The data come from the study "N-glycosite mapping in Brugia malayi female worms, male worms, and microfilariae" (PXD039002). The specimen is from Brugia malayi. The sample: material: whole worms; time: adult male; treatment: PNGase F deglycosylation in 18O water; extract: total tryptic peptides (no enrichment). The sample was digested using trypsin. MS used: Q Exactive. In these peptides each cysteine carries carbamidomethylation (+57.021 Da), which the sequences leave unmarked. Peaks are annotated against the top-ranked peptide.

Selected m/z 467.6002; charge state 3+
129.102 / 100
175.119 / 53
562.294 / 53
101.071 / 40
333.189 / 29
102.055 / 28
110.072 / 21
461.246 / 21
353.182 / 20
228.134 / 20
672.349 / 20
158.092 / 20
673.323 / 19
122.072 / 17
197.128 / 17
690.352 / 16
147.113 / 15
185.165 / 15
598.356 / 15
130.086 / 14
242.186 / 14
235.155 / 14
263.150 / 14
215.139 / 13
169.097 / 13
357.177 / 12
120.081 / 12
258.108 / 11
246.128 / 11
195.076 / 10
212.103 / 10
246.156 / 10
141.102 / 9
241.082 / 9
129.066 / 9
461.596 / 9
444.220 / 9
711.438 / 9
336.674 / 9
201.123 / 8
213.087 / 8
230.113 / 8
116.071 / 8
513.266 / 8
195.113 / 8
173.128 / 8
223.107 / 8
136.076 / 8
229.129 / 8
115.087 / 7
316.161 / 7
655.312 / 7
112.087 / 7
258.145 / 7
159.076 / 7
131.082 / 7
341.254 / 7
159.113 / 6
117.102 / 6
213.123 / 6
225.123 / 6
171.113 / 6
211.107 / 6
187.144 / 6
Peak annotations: y1 +R 175.119, y2 +A 246.156, y3 +S 333.189, y4 +Q 461.246, y5 +T 562.294, y6 +Q 690.352, b2 +LK 242.186, b3 +V 341.254, b5 +QE 598.356, b6 +I 711.438, y1-NH3 158.092, y2-NH3 229.129, y3-NH3 316.161, y4-NH3 444.220, y6-NH3 673.323, y6-H2O 2+ 336.674, parent-H2O 3+ 461.596, internal-VQE 357.177, imm. Q 101.071, imm. E 102.055, imm. R-NH3 112.087
Assignment: LKVQEIQTQSAR
Assignment confidence: 99%
Formula: C59H105N19O20
Monoisotopic mass: 1399.7783 Da
Mass error: +0.3 ppm
Backbone bonds with an ion: 9 of 11
Neutral mass: 1399.779 Da
Order not shown by the fragments: L1-K2, Q4-E5